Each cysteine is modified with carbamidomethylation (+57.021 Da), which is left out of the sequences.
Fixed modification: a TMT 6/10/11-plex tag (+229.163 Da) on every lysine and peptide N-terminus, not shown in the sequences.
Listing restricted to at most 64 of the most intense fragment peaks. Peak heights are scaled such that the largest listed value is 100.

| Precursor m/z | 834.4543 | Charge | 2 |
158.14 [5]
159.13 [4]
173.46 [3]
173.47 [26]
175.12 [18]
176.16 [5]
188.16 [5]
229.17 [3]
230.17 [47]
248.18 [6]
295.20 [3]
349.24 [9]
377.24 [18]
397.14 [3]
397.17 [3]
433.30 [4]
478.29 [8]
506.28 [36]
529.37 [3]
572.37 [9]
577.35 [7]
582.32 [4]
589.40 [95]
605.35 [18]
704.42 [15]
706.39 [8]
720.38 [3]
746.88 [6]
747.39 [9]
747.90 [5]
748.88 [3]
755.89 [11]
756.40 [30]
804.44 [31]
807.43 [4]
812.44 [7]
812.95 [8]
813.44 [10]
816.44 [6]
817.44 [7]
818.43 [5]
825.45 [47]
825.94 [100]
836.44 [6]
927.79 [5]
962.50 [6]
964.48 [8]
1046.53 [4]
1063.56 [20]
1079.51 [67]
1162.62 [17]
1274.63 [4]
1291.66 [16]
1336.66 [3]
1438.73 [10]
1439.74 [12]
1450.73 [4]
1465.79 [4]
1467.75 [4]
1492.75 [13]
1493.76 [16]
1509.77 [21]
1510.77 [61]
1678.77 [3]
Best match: FEVTEEDGKR [99%]
PTMs: only the fixed ones | Calculated mass: 1666.8932 Da | Precursor error: +0.5 ppm | Explained intensity: 61% | Bond coverage: 7 of 9
Labelled peaks:
158.14 [5] (?)
159.13 [4] (?)
173.46 [3] (?)
173.47 [26] (?)
175.12 [18] (y1)
176.16 [5] (?)
188.16 [5] (?)
229.17 [3] (?)
230.17 [47] (cleaved tag)
248.18 [6] (?)
295.20 [3] (?)
349.24 [9] (a1)
377.24 [18] (b1)
397.14 [3] (?)
397.17 [3] (?)
433.30 [4] (?)
478.29 [8] (a2)
506.28 [36] (b2)
529.37 [3] (?)
572.37 [9] (y3-NH3)
577.35 [7] (a3)
582.32 [4] (?)
589.40 [95] (y3)
605.35 [18] (b3)
704.42 [15] (y4)
706.39 [8] (b4)
720.38 [3] (?)
746.88 [6] (?)
747.39 [9] (?)
747.90 [5] (?)
748.88 [3] (?)
755.89 [11] (?)
756.40 [30] (?)
804.44 [31] (?)
807.43 [4] (?)
812.44 [7] (?)
812.95 [8] (?)
813.44 [10] (?)
816.44 [6] (y5-NH3)
817.44 [7] (?)
818.43 [5] (?)
825.45 [47] (parent-H2O²⁺)
825.94 [100] (parent-NH3²⁺)
836.44 [6] (?)
927.79 [5] (?)
962.50 [6] (y6)
964.48 [8] (b6)
1046.53 [4] (y7-NH3)
1063.56 [20] (y7)
1079.51 [67] (b7)
1162.62 [17] (y8)
1274.63 [4] (y9-NH3)
1291.66 [16] (y9)
1336.66 [3] (?)
1438.73 [10] (?)
1439.74 [12] (?)
1450.73 [4] (?)
1465.79 [4] (?)
1467.75 [4] (?)
1492.75 [13] (?)
1493.76 [16] (?)
1509.77 [21] (?)
1510.77 [61] (?)
1678.77 [3] (?)

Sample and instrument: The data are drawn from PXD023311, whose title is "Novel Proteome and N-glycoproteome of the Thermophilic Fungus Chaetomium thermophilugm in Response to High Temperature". In terms of species, the sample is from Thermochaetoides thermophila. The protease here was trypsin. Acquisition: HCD on Q Exactive Plus.